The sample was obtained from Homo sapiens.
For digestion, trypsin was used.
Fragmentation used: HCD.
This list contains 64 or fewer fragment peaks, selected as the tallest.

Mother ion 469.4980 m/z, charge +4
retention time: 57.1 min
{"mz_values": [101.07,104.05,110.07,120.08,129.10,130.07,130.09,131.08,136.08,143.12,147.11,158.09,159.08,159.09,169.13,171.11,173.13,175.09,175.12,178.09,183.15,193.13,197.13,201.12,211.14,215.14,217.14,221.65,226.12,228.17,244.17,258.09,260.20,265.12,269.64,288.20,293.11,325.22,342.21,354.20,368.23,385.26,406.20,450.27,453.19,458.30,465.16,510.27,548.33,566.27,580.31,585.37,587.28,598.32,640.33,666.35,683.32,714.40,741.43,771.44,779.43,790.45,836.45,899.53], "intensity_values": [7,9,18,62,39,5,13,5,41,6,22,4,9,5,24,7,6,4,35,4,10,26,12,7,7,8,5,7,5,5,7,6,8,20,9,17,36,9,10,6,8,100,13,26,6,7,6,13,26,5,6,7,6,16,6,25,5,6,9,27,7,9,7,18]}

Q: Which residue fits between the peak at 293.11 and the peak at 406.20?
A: Gap: 113.09 | Match: leucine or isoleucine (L/I) | Residue mass: 113.08

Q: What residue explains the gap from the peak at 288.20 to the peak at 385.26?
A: The gap comes to 97.06. The residue that fits is proline (P), residue mass 97.05.

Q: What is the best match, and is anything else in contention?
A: YEIMDGAPVKGESIPIR (prob. 99%)

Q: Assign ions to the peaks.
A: y3+ = 385.26 | immonium Y = 136.08 | b2+ = 293.11 | y1+ = 175.12 | y7+ = 771.44 | y3++ = 193.13 | y10++ = 548.33 | y8++ = 450.27 | int(PV-CO) = 169.13 | a2+ = 265.12 | y8+ = 899.53 | y2+ = 288.20 | int(PVKGES) = 598.32 | b3+ = 406.20 | int(PV) = 197.13 | int(IP-CO) = 183.15 | int(PVK) = 325.22 | immonium M = 104.05 | y3-NH3+ = 368.23 | y5+ = 585.37 | int(SI) = 201.12 | int(IP) = 211.14 | int(SI-CO) = 173.13 | int(VK) = 228.17 | int(GAP) = 226.12 | y1-NH3+ = 158.09

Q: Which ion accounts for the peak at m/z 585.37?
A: The peak at m/z 585.37 is assigned to y5+, which represents the last 5 residues (SIPIR), charge 1+.